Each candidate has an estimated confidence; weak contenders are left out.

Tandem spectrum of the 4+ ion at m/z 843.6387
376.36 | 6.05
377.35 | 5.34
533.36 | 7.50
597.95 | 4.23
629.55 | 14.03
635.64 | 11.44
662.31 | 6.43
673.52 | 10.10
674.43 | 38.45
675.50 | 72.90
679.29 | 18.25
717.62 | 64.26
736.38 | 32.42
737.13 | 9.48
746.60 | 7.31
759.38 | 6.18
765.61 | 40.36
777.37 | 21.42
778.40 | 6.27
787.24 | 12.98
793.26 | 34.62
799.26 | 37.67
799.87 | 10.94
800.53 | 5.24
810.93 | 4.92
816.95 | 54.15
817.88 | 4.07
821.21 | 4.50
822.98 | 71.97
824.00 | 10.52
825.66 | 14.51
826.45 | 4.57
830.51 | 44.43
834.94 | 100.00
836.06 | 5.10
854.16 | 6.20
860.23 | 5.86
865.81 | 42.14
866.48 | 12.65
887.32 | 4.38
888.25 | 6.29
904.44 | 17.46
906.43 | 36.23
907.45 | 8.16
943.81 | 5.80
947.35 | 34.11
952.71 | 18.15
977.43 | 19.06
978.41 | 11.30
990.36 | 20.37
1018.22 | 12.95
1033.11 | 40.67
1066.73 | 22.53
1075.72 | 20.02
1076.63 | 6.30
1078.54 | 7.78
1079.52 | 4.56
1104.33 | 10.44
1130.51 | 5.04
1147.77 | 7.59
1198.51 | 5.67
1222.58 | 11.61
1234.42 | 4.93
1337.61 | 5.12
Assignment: [TMT6plex]-K[TMT6plex]REEEEEEEGSIMN[Deamidated]GSTAEDEEQTR
How sure: good
Chemical formula: C129[13C]8H221N35[15N]2O59S
Share of listed intensity explained: 64%
Backbone bonds with an ion: 14 of 24
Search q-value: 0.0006
Neutral mass: 3370.526 Da
Order not shown by the fragments: K1-E5, E6-G10, S11-I12, T24-R25
Interpreted peaks: 834.94 [y15 2+], 822.98 [b18 3+], 717.62 [b14 3+], 865.81 [b19 3+], 1033.11 [b23 3+], 765.61 [b16 3+], 799.26 [b17 3+], 906.43 [y7], 947.35 [b21 3+], 736.38 [b15 3+], 1066.73 [b14-H2O 2+ or b24 3+], 777.37 [y6], 990.36 [b22 3+], 1075.72 [b14 2+], 977.43 [y8], 679.29 [b13 3+], 952.71 [b12 2+], 904.44 [b20 3+], 1018.22 [b13 2+], 1222.58 [y11], 635.64 [b12 3+], 978.41 [y8 iso1], 1104.33 [b15 2+], 907.45 [y7 iso1], 1078.54 [y9], 1147.77 [b16 2+], 533.36 [y4], 662.31 [y5], 778.40 [y6 iso1], 1337.61 [y12], 1130.51 [b5], 1079.52 [y9 iso1]

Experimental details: Species sampled: Homo sapiens. Digestion of the proteins employed trypsin. MS2 spectra: CID, acquired on Orbitrap Fusion Lumos. Fragments were measured at unit resolution, so match them within 0.5 m/z.